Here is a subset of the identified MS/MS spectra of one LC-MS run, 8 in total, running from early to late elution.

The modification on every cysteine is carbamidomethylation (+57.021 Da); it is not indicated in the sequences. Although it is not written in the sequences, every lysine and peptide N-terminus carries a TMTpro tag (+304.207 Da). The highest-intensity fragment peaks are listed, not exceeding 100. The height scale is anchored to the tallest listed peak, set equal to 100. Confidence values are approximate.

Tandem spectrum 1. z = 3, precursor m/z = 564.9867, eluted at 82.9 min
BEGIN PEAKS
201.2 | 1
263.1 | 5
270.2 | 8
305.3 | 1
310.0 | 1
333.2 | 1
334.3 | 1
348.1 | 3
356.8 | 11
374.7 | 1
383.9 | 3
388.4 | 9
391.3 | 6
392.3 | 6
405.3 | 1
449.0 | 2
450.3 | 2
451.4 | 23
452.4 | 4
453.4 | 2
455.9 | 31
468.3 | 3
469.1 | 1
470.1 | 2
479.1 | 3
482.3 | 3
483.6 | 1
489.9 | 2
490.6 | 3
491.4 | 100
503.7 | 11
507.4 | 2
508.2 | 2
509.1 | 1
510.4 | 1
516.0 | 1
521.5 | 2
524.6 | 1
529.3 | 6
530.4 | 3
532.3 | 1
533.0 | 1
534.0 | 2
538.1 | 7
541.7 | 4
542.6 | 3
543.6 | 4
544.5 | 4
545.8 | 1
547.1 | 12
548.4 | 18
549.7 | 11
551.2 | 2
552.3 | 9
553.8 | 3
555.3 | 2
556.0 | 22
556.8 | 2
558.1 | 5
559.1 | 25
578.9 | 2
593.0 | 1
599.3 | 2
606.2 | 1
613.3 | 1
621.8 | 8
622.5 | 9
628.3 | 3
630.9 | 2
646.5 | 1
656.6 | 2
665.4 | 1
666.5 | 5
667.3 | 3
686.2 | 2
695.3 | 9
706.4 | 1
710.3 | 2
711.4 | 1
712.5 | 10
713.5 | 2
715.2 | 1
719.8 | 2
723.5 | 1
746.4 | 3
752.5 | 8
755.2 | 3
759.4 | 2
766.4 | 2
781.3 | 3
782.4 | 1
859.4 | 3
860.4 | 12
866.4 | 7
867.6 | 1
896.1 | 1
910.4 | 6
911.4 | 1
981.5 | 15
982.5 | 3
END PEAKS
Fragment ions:
491.4  b6++
455.9  b5++
559.1  precursor-H2O+++
451.4  y1+
556.0  b7-H2O++
548.4  y2-NH3+
981.5  b6+
356.8  y3++
712.5  y3+
695.3  y3-NH3+
621.8  b8++
910.4  b5+
391.3  b4++
452.4  y1+ isotope
982.5  b6+ isotope
781.3  b4+
468.3  b1+
710.3  b3+
713.5  y3+ isotope
782.4  b4+ isotope
911.4  b5+ isotope
Peptide call: YELAEAFNK
How sure: 0.99
Not ruled out: none
Chemical formula: C66[13C]14H123N13[15N]4O22 | Protein match: E3 ubiquitin-protein ligase UBR1 (UBR1, Q8IWV7)

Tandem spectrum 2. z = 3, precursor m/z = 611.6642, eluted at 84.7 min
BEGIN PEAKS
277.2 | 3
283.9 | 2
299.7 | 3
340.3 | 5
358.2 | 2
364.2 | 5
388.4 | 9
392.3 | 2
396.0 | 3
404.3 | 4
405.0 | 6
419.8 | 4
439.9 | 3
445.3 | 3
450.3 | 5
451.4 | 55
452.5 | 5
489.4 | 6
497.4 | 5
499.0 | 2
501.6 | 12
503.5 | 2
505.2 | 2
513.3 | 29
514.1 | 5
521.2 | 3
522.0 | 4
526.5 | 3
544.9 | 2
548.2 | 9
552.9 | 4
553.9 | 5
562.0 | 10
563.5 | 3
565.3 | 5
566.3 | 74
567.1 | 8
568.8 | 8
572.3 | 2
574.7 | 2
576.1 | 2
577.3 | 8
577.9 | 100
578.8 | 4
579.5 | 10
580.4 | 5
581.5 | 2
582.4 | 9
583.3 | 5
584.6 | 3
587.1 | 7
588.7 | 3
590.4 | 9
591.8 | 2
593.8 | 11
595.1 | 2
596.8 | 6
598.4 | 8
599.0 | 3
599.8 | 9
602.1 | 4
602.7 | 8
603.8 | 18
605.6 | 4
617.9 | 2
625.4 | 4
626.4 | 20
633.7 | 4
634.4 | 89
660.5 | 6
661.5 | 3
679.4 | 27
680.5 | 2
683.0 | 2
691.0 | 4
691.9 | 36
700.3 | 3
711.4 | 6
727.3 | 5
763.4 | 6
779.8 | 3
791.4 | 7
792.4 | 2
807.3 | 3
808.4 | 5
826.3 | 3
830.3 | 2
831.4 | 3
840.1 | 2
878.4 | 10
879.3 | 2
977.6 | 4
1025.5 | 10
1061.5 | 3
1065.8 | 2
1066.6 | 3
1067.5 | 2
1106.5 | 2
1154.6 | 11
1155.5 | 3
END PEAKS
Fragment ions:
577.9  b7++
634.4  b3+ or b8++
566.3  y2+
451.4  y1+
691.9  b9++
513.3  b6++
679.4  y3+
1154.6  b7+
878.4  b5+
1025.5  b6+
567.1  y2+ isotope
568.8  b7-H2O++
763.4  b4+
364.2  a1+
452.5  y1+ isotope
1155.5  b7+ isotope
392.3  b1+
879.3  b5+ isotope
680.5  y3+ isotope
Peptide call: SELEDFELDK
How sure: 0.99
Not ruled out: none
Chemical formula: C69[13C]14H131N13[15N]4O28 | Protein match: Fanconi anemia group I protein (FANCI, Q9NVI1)

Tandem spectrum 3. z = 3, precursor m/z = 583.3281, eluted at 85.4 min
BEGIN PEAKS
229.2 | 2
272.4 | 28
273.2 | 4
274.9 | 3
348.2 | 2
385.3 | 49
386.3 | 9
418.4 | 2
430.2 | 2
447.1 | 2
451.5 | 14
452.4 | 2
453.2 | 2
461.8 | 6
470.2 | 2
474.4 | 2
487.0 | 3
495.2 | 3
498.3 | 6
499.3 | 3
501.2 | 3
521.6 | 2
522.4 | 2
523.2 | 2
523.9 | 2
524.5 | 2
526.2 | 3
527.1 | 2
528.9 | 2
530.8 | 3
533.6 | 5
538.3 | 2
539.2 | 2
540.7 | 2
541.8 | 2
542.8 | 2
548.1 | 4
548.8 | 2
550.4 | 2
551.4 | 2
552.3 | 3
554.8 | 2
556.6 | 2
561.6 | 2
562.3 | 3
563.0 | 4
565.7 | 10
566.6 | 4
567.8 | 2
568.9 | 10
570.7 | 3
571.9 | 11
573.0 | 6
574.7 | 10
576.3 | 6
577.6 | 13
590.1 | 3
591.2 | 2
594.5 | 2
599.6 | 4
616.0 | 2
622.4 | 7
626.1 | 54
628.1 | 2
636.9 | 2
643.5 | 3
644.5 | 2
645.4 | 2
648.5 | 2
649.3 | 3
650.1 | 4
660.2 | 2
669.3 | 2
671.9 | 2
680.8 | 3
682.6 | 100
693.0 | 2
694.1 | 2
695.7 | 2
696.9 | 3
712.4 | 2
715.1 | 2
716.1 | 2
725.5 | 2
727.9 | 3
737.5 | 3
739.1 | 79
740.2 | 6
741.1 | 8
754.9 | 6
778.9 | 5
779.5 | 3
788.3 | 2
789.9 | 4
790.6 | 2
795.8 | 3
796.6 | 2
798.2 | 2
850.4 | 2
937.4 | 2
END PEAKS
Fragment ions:
682.6  b11++
739.1  b12++
626.1  b10++
385.3  y3+
272.4  y2+
577.6  precursor-H2O+++
386.3  y3+ isotope
498.3  y4+
562.3  b3+
499.3  y4+ isotope
418.4  b1+
Peptide call: IGSMTGAEQALLPR
How sure: 0.99
Not ruled out: none
Chemical formula: C69[13C]7H131N19[15N]2O23S | Protein match: Anion exchange protein 2 (SLC4A2, P04920)

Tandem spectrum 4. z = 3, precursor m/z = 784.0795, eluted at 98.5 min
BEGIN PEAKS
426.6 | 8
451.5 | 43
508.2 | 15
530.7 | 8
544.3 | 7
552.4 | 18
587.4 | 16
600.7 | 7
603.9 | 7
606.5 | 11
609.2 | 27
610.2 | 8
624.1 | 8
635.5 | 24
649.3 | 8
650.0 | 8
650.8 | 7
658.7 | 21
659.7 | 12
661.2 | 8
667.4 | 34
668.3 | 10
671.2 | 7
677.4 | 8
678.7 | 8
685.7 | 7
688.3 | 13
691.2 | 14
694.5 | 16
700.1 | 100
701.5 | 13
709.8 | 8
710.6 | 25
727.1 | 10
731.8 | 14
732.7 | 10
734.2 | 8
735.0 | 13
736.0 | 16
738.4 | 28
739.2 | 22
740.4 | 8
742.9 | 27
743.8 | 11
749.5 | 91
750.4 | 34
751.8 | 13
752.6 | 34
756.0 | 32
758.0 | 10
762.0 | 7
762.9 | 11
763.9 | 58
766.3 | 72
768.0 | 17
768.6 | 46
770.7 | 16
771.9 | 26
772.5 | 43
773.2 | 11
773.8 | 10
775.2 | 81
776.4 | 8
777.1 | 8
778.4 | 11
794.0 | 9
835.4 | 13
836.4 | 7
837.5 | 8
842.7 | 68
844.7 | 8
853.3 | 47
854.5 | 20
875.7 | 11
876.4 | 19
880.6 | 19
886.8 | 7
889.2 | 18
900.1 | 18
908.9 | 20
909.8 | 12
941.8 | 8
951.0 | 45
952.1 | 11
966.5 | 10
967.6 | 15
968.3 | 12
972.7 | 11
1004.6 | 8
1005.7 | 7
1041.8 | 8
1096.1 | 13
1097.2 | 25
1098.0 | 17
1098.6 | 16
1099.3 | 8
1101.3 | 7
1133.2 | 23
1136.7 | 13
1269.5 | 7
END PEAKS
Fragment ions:
700.1  b10++
749.5  b4+ or b11++
842.7  b12++
853.3  y4+
951.0  b14++
451.5  y1+
667.4  y3+
635.5  b9++
854.5  y4+ isotope
552.4  y2+
900.1  b13++
778.4  precursor-H2O+++
668.3  y3+ isotope
1269.5  b9+
Peptide call: LIAM[+15.9949]YNDGAEVWDTK
How sure: 0.90
Not ruled out: none
Chemical formula: C93[13C]14H166N20[15N]4O32S | Protein match: WD repeat-containing protein 11 (WDR11, Q9BZH6)

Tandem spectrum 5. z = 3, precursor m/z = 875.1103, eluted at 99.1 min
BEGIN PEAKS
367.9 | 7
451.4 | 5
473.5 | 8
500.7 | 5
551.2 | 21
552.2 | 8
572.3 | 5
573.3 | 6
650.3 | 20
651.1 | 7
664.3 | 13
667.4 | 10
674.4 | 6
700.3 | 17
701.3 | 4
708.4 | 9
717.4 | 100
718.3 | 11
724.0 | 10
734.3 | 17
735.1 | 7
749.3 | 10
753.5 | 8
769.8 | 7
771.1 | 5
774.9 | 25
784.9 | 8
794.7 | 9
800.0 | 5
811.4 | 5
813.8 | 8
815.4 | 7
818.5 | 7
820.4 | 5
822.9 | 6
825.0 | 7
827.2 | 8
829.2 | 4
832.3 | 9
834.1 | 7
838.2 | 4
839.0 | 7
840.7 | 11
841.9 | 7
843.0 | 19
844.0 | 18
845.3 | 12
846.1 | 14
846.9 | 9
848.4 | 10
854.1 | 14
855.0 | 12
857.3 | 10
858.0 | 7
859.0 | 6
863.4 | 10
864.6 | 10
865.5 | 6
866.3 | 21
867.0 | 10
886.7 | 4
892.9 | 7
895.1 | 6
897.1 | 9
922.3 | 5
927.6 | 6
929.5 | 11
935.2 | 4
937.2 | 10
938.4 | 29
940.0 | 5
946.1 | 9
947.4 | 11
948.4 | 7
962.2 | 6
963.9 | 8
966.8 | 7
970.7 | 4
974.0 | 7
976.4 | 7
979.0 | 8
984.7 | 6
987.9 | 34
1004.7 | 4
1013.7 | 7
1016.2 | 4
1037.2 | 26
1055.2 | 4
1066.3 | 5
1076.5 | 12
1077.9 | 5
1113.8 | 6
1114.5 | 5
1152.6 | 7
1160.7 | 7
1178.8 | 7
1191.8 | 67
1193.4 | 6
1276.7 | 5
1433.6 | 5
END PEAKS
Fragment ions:
717.4  b4-H2O+
987.9  b16++
938.4  b15++
1037.2  b17++ or y19-H2O++
551.2  y4+
650.3  y5+
845.3  b13++
718.3  b4-H2O+ isotope
947.4  b6+
749.3  y6+
667.4  b10++
724.0  b11++
552.2  y4+ isotope
948.4  b6+ isotope
651.1  y5+ isotope
839.0  y15++
674.4  y12++
820.4  y7+
1276.7  b9+
Peptide call: VESDVITLDGLNENAVVCSER
How sure: 0.90
Not ruled out: none
Chemical formula: C103[13C]7H184N28[15N]2O41S | Protein match: Centrosome-associated protein ALMS1 (ALMS1, Q8TCU4)

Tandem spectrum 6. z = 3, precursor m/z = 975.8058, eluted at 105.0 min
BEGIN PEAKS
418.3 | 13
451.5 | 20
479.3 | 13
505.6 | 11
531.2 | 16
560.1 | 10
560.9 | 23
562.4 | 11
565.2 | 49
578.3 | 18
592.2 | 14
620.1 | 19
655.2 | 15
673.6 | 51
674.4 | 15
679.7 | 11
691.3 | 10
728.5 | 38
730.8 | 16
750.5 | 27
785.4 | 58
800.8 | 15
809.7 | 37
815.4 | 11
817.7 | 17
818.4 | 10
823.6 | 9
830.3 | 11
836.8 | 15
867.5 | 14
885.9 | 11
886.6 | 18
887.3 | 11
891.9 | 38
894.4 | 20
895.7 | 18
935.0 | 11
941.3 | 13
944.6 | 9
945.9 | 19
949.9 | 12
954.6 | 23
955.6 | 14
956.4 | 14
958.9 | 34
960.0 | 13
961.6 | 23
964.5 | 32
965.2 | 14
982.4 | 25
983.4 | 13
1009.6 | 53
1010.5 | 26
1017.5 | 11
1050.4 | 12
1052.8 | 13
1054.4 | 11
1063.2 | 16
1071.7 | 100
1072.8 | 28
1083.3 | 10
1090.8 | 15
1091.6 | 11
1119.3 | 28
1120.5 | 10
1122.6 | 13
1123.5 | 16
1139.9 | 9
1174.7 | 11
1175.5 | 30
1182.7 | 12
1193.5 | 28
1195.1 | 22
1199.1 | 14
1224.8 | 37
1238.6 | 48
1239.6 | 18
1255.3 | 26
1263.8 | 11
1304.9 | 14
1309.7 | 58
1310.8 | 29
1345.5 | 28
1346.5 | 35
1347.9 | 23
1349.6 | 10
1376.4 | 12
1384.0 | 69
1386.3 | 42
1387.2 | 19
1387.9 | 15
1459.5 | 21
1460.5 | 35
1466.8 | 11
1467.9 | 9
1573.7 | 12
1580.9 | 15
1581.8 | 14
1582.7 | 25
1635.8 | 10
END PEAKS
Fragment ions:
1009.6  b6+
673.6  y11++
958.9  y16++
1175.5  b8-H2O+
1119.3  y9+
1345.5  y11+
1193.5  b8+
1010.5  b6+ isotope
982.4  y8+
1459.5  y12+
894.4  b5+
578.3  y5+
531.2  b2+
1580.9  b11+
1581.8  b11+ isotope
418.3  b1+
479.3  y4+
983.4  y8+ isotope
1122.6  b7+
1052.8  b15++
1174.7  b17++
1466.8  b10+
1120.5  y9+ isotope
691.3  y6+
1467.9  b10+ isotope
Peptide call: ILFTDDIACINPEHCMLVCGSR
How sure: 0.99
Not ruled out: none
Chemical formula: C118[13C]7H202N32[15N]2O38S4 | Protein match: Sodium/myo-inositol cotransporter (SLC5A3, P53794)

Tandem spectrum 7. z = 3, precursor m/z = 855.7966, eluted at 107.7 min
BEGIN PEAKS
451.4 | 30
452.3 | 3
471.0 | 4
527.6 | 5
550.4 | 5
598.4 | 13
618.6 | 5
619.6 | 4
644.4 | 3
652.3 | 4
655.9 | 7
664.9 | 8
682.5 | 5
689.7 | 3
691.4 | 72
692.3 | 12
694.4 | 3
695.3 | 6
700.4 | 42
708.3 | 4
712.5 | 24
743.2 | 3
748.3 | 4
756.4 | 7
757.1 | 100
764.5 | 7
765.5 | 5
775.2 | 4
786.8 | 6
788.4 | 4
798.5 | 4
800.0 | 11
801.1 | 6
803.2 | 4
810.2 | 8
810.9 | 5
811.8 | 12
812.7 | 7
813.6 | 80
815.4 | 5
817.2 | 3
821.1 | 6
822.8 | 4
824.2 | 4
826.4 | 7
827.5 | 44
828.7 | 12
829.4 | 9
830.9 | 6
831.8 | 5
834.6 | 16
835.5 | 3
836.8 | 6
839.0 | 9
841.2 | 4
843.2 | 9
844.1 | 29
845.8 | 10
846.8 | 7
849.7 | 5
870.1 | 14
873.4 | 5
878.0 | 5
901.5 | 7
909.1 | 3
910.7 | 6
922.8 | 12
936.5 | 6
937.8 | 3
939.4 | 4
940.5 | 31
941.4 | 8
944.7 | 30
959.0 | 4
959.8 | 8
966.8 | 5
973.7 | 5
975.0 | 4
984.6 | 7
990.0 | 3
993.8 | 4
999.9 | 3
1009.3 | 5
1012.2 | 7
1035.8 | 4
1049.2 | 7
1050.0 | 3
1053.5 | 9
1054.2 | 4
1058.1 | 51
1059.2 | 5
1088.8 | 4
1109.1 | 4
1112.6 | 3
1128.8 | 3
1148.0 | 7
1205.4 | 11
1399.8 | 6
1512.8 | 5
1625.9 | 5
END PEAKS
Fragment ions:
757.1  b11++
813.6  b12++
691.4  b10-H2O++
1058.1  b16++
827.5  y4+
700.4  b10++
940.5  y5+
944.7  b5+
451.4  y1+
712.5  y3+
870.1  b13++
598.4  y2+
811.8  y12++
828.7  y4+ isotope
1053.5  y6+
941.4  y5+ isotope
664.9  b9++
1399.8  b10+
1512.8  b11+
1625.9  b12+
652.3  b3+
452.3  y1+ isotope
694.4  y3-H2O+
1112.6  b7+
Peptide call: LYAYEPADTALLLDNM[+15.9949]K
How sure: 0.99
Not ruled out: none
Chemical formula: C104[13C]14H187N21[15N]4O35S | Protein match: Anterior gradient protein 2 homolog (AGR2, O95994)

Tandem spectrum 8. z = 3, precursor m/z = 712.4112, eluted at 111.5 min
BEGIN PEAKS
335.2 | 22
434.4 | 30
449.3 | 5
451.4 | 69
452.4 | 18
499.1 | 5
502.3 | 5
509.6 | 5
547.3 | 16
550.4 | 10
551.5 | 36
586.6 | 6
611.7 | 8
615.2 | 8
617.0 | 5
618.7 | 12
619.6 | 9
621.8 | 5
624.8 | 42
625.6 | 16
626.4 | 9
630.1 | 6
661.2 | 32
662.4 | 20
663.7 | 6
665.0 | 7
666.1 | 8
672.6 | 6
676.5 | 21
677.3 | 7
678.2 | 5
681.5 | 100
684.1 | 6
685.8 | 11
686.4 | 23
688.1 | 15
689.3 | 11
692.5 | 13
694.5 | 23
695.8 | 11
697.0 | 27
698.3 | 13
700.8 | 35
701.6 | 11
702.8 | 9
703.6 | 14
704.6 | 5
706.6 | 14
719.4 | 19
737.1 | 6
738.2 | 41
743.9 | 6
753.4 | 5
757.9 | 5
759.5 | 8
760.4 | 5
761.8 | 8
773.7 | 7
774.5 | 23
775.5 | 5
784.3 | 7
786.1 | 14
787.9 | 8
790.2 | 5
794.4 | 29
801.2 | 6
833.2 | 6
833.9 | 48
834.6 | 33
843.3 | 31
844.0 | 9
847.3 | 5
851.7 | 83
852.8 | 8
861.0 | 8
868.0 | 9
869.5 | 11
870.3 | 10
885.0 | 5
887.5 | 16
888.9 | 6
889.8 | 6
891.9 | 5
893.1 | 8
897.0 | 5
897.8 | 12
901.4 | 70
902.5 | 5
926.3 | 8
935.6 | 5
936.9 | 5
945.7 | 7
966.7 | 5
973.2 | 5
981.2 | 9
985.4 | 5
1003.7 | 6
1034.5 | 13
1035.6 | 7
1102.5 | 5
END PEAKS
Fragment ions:
681.5  b10++
851.7  b13++
901.4  b14++
624.8  b9++
738.2  b11++
551.5  b8++
661.2  y5+
434.4  y3+
774.5  y6+
335.2  y2+
719.4  b4+
547.3  y4+
887.5  y7+
786.1  b12-H2O++
706.6  precursor-H2O+++
1034.5  y8+
869.5  y7-H2O+
981.2  b15++
759.5  y13++
1035.6  y8+ isotope
945.7  b6+
775.5  y6+ isotope
Peptide call: SILTPEGVFILNLVCR
How sure: 0.90
Not ruled out: none
Chemical formula: C91[13C]7H164N22[15N]2O26S | Protein match: eEF1A lysine and N-terminal methyltransferase (METTL13, Q8N6R0)

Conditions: Sampled organism(s): Homo sapiens. Experimental condition: material: cultured cells; health: pancreatic ductal adenocarcinoma (KRAS mutant); extract: total peptides (global proteome); multiplexed conditions: SCH772984 1 uM vs vehicle (DMSO), 1 h and 24 h; fraction: 8. Peptides were produced with trypsin as the protease. Fragmentation was carried out by CID, with Orbitrap Fusion Lumos as the instrument. The fragment scans are low resolution (about ±0.5 m/z).